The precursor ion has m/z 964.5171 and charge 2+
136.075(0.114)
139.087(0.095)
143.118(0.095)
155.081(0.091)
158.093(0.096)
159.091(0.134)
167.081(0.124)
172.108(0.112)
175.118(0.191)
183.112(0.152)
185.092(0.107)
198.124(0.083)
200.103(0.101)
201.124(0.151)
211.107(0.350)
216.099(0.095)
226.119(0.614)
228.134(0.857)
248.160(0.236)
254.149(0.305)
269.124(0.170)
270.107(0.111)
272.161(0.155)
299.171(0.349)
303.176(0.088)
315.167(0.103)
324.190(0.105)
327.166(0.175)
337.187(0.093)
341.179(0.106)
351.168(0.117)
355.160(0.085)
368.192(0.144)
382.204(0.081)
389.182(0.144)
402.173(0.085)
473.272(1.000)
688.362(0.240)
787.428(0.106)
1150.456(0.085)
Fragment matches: {"248.160": "y2", "473.272": "y4", "688.362": "y7", "787.428": "y8", "228.134": "b2", "299.171": "b3", "211.107": "b2-NH3", "368.192": "b4-H2O", "172.108": "internal QA-CO", "183.112": "internal SI-H2O", "198.124": "internal PQ-CO", "200.103": "internal QA", "201.124": "internal SI", "216.099": "internal NT", "226.119": "internal PQ", "254.149": "internal ASI-H2O", "272.161": "internal ASI", "315.167": "internal VSGA", "327.166": "internal PQT", "159.091": "Imm-W"}
Leading candidate: VQASIAANTWVVSGAPQTK
Confidence: 90%
Mods: none
Formula: C85H138N24O27
Monoisotopic mass: 1927.0163 Da
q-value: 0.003
Observed mass: 1927.020 Da
Residues the ladder does not order: V1-Q2, S4-V11, S13-A15, P16-Q17, T18-K19

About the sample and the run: Proteins were digested with trypsin. Precursor fragmentation: HCD.